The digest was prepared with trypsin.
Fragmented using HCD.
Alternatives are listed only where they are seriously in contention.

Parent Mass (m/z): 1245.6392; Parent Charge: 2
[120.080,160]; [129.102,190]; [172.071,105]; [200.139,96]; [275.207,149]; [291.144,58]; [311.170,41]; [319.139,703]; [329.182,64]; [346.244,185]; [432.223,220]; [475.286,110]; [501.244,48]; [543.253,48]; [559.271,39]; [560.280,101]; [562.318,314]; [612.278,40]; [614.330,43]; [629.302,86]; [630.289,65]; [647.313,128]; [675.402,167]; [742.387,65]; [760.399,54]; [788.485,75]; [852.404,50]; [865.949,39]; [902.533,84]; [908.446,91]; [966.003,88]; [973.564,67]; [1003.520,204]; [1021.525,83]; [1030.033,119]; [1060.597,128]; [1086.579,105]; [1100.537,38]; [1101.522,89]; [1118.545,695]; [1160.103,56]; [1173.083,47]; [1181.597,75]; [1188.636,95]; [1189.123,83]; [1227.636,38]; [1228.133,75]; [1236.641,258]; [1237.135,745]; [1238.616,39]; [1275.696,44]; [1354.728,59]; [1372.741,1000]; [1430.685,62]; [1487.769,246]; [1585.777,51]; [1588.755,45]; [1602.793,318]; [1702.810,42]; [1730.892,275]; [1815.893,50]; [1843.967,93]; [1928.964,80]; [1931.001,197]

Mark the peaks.
y2 +KK 275.207; y3 +A 346.244; y4 +E 475.286; y5 +S 562.318; y6 +L 675.402; y7 +L 788.485; y8 +N 902.533; y9 +A 973.564; y10 +S 1060.597; y12 +SQ 1275.696; y13 +P 1372.741; y14 +D 1487.769; y15 +D 1602.793; y16 +K 1730.892; y16²⁺ 865.949; y17 +L 1843.967; y18 +S 1931.001; y18²⁺ 966.003; y19²⁺ +Q 1030.033; y20²⁺ +I 1086.579; y21²⁺ +F 1160.103; b2 +NG 172.071; b3 +F 319.139; b4 +I 432.223; b5 +Q 560.280; b6 +S 647.313; b7 +L 760.399; b9 +KD 1003.520; b10 +D 1118.545; b13 +PSQ 1430.685; b15 +SA 1588.755; b16 +N 1702.810; b17 +L 1815.893; b17²⁺ 908.446; b18 +L 1928.964; y1-H2O 129.102; y13-H2O 1354.728; y15-NH3 1585.777; y19-NH3²⁺ 1021.525; b5-NH3 543.253; b6-H2O 629.302; b6-NH3 630.289; b7-H2O 742.387; b10-H2O 1100.537; b10-NH3 1101.522; a3 291.144; precursor-H2O²⁺ 1236.641; precursor-NH3²⁺ 1237.135; int AK 200.139; int IQS-H2O 311.170; int IQS 329.182; immonium F 120.080

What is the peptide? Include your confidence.
NGFIQSLKDDPSQSANLLSEAKK (0.99)

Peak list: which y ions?
y2, y3, y4, y5, y6, y7, y8, y9, y10, y12, y13, y14, y15, y16, y17, y18, y19, y20 and y21.

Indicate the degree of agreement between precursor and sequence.
Using the theoretical m/z of 1245.6454, one obtains an error of -5.0 ppm.

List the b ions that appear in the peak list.
b2, b3, b4, b5, b6, b7, b9, b10, b13, b15, b16, b17 and b18.